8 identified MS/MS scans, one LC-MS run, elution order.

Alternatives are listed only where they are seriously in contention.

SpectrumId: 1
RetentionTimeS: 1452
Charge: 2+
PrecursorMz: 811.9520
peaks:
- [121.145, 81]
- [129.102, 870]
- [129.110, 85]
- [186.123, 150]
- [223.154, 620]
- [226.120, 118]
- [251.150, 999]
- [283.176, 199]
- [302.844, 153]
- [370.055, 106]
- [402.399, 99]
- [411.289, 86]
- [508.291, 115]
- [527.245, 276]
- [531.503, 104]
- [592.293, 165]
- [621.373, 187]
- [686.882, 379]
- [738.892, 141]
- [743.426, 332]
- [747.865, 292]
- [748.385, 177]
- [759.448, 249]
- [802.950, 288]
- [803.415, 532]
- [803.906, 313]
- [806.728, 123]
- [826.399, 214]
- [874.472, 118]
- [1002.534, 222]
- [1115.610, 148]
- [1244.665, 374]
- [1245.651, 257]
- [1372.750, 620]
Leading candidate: HLKEIQDLQSRQK (confident)
Intensity explained: 62% | Protein match: Serine/threonine-protein kinase WNK1 (Wnk1, P83741) | Location: 2078-2090
Fragment ions:
| m/z | ion |
|---|---|
| 759.448 | y6 |
| 874.472 | y7 |
| 1002.534 | y8 |
| 1115.610 | y9 |
| 1244.665 | y10 |
| 1372.750 | y11 |
| 686.882 | y11 2+ |
| 743.426 | y12 2+ |
| 251.150 | b2 |
| 508.291 | b4 |
| 621.373 | b5 |
| 738.892 | b12 2+ |
| 129.102 | y1-H2O |
| 223.154 | a2 |
| 802.950 | precursor-H2O 2+ |

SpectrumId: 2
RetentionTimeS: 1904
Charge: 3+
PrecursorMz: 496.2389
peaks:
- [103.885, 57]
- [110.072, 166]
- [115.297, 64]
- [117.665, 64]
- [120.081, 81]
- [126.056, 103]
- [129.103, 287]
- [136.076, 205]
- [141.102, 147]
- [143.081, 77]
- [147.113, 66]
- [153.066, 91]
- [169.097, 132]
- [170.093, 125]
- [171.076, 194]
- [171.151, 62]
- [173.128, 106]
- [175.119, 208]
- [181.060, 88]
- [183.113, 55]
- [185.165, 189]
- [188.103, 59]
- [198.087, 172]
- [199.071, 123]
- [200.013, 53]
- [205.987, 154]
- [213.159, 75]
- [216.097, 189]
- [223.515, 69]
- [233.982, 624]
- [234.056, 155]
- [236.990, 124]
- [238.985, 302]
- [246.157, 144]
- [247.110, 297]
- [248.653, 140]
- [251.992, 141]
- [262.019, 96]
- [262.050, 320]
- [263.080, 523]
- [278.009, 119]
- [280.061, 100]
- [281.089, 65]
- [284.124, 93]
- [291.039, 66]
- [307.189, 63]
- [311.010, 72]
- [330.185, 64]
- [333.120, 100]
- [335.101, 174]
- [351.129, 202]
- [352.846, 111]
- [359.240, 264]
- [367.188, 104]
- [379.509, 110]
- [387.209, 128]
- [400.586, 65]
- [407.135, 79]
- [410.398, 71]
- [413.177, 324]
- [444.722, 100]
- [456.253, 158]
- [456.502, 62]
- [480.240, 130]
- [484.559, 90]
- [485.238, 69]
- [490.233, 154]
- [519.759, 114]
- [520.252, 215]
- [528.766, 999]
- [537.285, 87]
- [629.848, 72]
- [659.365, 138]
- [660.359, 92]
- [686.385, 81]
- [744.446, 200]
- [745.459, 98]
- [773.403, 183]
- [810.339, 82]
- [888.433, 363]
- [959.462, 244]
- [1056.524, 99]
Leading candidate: QSTNPADNYHLAR (confident)
Intensity explained: 41% | Protein match: Transcription initiation factor TFIID subunit 8 (Taf8, Q9EQH4) | Location: 19-31
Fragment ions:
| m/z | ion |
|---|---|
| 175.119 | y1 |
| 246.157 | y2 |
| 359.240 | y3 |
| 248.653 | y4 2+ |
| 659.365 | y5 |
| 330.185 | y5 2+ |
| 773.403 | y6 |
| 387.209 | y6 2+ |
| 888.433 | y7 |
| 444.722 | y7 2+ |
| 959.462 | y8 |
| 480.240 | y8 2+ |
| 1056.524 | y9 |
| 528.766 | y9 2+ |
| 216.097 | b2 |
| 519.759 | y9-H2O 2+ |
| 520.252 | y9-NH3 2+ |
| 198.087 | b2-H2O |
| 199.071 | b2-NH3 |
| 413.177 | b4-H2O |
| 810.339 | b8-H2O |
| 188.103 | a2 |
| 490.233 | precursor-H2O 3+ |
| 284.124 | internal PAD |
| 110.072 | Imm-H |
| 136.076 | Imm-Y |

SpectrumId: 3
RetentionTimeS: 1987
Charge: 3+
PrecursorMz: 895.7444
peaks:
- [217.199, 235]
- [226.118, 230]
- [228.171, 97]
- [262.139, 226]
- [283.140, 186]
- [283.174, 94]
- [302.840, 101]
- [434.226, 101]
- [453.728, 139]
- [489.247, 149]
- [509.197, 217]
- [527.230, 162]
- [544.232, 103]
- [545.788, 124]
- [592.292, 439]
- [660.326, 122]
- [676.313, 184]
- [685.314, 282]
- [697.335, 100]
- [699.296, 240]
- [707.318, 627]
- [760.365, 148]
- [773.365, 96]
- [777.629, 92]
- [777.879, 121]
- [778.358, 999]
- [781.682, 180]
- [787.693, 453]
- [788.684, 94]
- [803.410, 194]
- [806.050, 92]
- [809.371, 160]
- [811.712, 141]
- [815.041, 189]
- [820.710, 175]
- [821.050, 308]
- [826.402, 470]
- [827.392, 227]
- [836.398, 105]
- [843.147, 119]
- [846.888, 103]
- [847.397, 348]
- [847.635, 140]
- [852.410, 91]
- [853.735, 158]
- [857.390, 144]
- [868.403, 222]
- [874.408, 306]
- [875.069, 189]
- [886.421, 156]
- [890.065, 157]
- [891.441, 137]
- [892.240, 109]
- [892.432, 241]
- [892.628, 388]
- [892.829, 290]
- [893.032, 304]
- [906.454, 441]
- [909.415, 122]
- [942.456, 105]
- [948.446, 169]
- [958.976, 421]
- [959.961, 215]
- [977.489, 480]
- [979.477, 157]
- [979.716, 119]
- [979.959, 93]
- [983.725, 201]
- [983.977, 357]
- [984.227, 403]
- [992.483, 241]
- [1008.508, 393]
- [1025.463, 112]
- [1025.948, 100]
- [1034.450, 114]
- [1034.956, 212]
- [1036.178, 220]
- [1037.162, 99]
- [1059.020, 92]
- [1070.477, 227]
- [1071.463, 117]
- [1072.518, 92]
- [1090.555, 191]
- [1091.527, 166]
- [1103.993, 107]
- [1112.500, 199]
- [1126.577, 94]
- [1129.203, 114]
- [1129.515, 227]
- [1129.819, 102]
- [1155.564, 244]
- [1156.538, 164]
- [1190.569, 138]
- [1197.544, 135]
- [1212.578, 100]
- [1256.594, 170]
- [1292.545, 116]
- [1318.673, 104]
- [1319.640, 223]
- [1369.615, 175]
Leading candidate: DM(+15.99)PTGRQPETYHTYTTNTPTTTR (fairly confident)
Intensity explained: 10% | Protein match: Host cell factor 1 (Hcfc1, Q61191) | Location: 1226-1248
Fragment ions:
| m/z | ion |
|---|---|
| 891.441 | y8 |
| 992.483 | y9 |
| 1155.564 | y10 |
| 1256.594 | y11 |
| 697.335 | y12 2+ |
| 942.456 | y16 2+ |
| 857.390 | y22 3+ |
| 1129.515 | b10 |
| 1292.545 | b11 |
| 773.365 | y7-NH3 |
| 874.408 | y8-NH3 |
| 890.065 | precursor-NH3 3+ |

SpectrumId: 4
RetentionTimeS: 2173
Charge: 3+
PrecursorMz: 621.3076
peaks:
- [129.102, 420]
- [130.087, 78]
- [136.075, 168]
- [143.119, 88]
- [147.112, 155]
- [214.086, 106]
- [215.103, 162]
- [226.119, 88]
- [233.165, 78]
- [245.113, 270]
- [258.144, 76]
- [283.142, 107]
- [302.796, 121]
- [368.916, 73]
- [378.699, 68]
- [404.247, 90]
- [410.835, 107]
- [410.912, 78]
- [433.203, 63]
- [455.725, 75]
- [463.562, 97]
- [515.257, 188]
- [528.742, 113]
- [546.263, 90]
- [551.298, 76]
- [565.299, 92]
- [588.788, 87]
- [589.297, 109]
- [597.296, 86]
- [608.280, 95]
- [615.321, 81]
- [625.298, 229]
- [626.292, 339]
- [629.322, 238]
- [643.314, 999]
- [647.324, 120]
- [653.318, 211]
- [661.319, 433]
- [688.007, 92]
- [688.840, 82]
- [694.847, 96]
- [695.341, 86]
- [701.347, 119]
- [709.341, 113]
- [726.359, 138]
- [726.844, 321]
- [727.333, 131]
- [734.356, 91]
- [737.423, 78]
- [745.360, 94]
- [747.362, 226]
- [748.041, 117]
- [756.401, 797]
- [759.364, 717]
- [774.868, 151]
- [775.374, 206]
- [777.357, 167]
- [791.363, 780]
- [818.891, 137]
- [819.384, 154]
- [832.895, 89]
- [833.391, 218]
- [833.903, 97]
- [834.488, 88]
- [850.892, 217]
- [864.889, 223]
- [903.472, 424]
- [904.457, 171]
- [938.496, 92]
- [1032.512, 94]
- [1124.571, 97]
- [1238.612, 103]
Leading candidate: VDVFYNGENSPVHKEK (fairly confident)
Intensity explained: 17% | Protein match: Mitochondrial translation release factor in rescue (Mtrfr, Q80VP5) | Location: 119-134
Fragment ions:
| m/z | ion |
|---|---|
| 147.112 | y1 |
| 404.247 | y3 |
| 737.423 | y6 |
| 938.496 | y8 |
| 1124.571 | y10 |
| 1238.612 | y11 |
| 701.347 | y12 2+ |
| 774.868 | y13 2+ |
| 215.103 | b2 |
| 129.102 | y1-H2O |
| 130.087 | y1-NH3 |
| 258.144 | y2-H2O |
| 777.357 | b7-H2O |
| 136.075 | Imm-Y |
| 775.374 | y13 2+ iso1 |

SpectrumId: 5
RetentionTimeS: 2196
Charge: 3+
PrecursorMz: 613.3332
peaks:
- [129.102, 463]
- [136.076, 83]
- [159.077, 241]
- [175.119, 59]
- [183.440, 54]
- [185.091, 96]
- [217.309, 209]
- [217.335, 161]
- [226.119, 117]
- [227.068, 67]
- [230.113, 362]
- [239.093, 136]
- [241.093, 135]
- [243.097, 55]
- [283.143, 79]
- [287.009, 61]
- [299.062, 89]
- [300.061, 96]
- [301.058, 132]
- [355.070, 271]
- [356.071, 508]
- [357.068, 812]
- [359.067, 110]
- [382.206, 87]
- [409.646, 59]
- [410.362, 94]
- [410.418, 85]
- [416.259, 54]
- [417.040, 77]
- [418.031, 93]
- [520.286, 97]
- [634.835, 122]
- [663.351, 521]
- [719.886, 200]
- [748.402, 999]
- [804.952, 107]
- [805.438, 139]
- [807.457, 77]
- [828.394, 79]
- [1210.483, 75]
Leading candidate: TGAIGLGTQSQPPTRTPR (fairly confident)
Intensity explained: 38% | Protein match: GAS2-like protein 3 (Gas2l3, Q3UWW6) | Location: 517-534
Fragment ions:
| m/z | ion |
|---|---|
| 175.119 | y1 |
| 520.286 | y9 2+ |
| 634.835 | y11 2+ |
| 663.351 | y12 2+ |
| 719.886 | y13 2+ |
| 748.402 | y14 2+ |
| 804.952 | y15 2+ |
| 159.077 | b2 |
| 230.113 | b3 |
| 382.206 | b5-H2O |

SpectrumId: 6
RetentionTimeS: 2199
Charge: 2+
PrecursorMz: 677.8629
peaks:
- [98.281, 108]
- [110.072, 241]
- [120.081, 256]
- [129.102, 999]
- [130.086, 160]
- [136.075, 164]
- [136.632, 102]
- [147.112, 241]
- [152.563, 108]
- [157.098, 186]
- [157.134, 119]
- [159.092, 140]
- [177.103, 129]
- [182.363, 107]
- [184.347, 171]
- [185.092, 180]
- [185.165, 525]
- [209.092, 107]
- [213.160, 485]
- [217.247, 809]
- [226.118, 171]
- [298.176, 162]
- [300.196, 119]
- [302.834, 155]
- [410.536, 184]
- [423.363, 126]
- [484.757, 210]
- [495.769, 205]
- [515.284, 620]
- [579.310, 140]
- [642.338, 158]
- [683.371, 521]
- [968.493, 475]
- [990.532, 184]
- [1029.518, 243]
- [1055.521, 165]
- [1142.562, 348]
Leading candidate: VLSSPSTPAPPSSK (fairly confident)
Intensity explained: 55% | Protein match: CLOCK-interacting pacemaker (Cipc, Q8R0W1) | Location: 241-254
Fragment ions:
| m/z | ion |
|---|---|
| 147.112 | y1 |
| 515.284 | y5 |
| 683.371 | y7 |
| 968.493 | y10 |
| 484.757 | y10 2+ |
| 1055.521 | y11 |
| 1142.562 | y12 |
| 213.160 | b2 |
| 300.196 | b3 |
| 129.102 | y1-H2O |
| 130.086 | y1-NH3 |
| 185.165 | a2 |
| 157.098 | internal SP-CO |
| 185.092 | internal SP |

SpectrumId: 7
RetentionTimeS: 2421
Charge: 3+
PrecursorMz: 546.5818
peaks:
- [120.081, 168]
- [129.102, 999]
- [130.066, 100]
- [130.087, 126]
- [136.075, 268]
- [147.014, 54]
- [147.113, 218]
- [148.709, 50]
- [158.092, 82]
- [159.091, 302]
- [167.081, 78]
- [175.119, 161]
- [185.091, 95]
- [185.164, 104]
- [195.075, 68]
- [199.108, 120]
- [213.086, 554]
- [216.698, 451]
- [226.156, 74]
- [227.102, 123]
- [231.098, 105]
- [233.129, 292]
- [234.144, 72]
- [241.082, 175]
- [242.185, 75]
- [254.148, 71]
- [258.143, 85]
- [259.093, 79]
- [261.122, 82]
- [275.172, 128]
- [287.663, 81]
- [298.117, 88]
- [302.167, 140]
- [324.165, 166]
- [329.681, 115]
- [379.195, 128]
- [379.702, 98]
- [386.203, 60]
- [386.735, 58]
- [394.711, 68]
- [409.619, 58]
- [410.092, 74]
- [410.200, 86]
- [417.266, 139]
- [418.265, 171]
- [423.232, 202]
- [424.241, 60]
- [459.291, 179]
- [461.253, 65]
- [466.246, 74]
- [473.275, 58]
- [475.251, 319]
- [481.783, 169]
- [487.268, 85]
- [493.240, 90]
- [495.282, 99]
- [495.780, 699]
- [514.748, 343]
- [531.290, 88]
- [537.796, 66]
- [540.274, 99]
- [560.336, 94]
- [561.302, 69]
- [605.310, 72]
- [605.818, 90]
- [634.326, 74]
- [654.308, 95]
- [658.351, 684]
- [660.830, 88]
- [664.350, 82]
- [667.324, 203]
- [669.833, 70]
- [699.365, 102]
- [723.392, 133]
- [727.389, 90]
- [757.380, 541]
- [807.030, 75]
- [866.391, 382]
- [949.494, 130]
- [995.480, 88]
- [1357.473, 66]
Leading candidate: EEEWDPEYTPKSK (confident)
Intensity explained: 26%
Fragment ions:
| m/z | ion |
|---|---|
| 147.113 | y1 |
| 234.144 | y2 |
| 459.291 | y4 |
| 560.336 | y5 |
| 723.392 | y6 |
| 949.494 | y8 |
| 475.251 | y8 2+ |
| 259.093 | b2 |
| 129.102 | y1-H2O |
| 130.087 | y1-NH3 |
| 466.246 | y8-H2O 2+ |
| 241.082 | b2-H2O |
| 231.098 | a2 |
| 136.075 | Imm-Y |
| 159.091 | Imm-W |

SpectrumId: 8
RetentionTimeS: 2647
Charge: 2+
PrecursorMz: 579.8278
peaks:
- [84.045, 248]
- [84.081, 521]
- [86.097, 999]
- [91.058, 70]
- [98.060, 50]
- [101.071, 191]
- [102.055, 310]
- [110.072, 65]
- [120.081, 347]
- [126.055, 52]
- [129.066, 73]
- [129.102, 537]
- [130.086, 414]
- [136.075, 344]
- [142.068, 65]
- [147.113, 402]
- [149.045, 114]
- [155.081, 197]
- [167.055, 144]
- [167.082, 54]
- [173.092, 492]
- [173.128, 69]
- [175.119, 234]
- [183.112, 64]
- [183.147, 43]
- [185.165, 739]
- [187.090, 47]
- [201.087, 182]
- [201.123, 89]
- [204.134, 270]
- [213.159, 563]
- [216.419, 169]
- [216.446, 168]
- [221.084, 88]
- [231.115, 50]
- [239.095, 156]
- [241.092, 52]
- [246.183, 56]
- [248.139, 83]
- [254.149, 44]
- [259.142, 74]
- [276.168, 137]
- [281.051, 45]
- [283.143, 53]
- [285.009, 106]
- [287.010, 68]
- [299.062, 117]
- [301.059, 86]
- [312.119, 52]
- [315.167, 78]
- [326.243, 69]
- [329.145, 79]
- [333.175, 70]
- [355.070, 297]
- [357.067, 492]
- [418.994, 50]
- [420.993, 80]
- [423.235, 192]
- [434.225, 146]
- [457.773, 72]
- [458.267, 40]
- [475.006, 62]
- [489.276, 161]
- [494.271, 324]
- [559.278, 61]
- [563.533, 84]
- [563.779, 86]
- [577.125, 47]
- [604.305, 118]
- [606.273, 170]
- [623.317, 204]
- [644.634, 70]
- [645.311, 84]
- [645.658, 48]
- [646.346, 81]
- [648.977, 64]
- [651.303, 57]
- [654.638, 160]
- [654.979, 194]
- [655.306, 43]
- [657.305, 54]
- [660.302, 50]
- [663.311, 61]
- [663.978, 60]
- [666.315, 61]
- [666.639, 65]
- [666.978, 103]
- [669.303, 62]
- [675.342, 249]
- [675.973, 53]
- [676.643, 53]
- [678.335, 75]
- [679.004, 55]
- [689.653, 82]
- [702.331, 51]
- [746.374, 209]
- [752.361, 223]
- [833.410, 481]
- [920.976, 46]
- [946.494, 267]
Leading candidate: LVISAADSQVR (confident)
Intensity explained: 29% | Protein match: Mediator of RNA polymerase II transcription subunit 13 (Med13, Q5SWW4) | Location: 497-507
Fragment ions:
| m/z | ion |
|---|---|
| 175.119 | y1 |
| 489.276 | y4 |
| 604.305 | y5 |
| 675.342 | y6 |
| 746.374 | y7 |
| 833.410 | y8 |
| 946.494 | y9 |
| 213.159 | b2 |
| 326.243 | b3 |
| 185.165 | a2 |
| 315.167 | internal SQV |
| 84.045 | Imm-Q-NH3 |
| 86.097 | Imm-L/I |
| 101.071 | Imm-Q |

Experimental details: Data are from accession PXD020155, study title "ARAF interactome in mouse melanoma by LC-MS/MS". Sample source (organism): Mus musculus. The protein sample was treated with trypsin for digestion. The instrument was Q Exactive HF-X, and the fragmentation method was HCD.